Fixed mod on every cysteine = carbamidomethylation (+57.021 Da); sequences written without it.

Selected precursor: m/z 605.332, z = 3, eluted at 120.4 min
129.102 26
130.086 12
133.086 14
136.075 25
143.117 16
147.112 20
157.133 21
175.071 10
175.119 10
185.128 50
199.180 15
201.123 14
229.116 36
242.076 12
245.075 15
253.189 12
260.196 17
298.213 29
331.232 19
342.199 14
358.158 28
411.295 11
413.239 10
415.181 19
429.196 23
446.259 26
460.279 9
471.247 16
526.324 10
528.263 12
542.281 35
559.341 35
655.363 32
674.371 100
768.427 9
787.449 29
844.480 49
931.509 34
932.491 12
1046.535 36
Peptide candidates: {"IAILDEIDSGLDIDALK": "very strong, 99%"}
Mods: none
Elemental formula: C80H136N18O29
Calculated mass: 1812.9721 Da
Explained intensity: 77%
Order taken from the database: I1-A2
Ion assignments:
129.102 26 y1-H2O
130.086 12 y1-NH3
133.086 14 unknown
136.075 25 unknown
143.117 16 unknown
147.112 20 y1
157.133 21 a2
175.071 10 unknown
175.119 10 unknown
185.128 50 b2
199.180 15 unknown
201.123 14 int LD-CO
229.116 36 int LD
242.076 12 unknown
245.075 15 int DE
253.189 12 unknown
260.196 17 y2
298.213 29 b3
331.232 19 y3
342.199 14 int ILD
358.158 28 int LDE
411.295 11 b4
413.239 10 int AILD
415.181 19 int DIDA
429.196 23 unknown
446.259 26 y4
460.279 9 unknown
471.247 16 int ILDE
526.324 10 b5
528.263 12 unknown
542.281 35 unknown
559.341 35 y5
655.363 32 b6
674.371 100 y6
768.427 9 unknown
787.449 29 y7
844.480 49 y8
931.509 34 y9
932.491 12 unknown
1046.535 36 y10

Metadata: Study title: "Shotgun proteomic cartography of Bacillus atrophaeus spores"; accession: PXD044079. Organism: Bacillus atrophaeus ATCC 9372. Conditions of this sample: strain: ATCC 9372; material: spores; extract: SDS-PAGE single band, trypsin digest. Digestion protease: trypsin. The spectra were recorded on Q Exactive HF.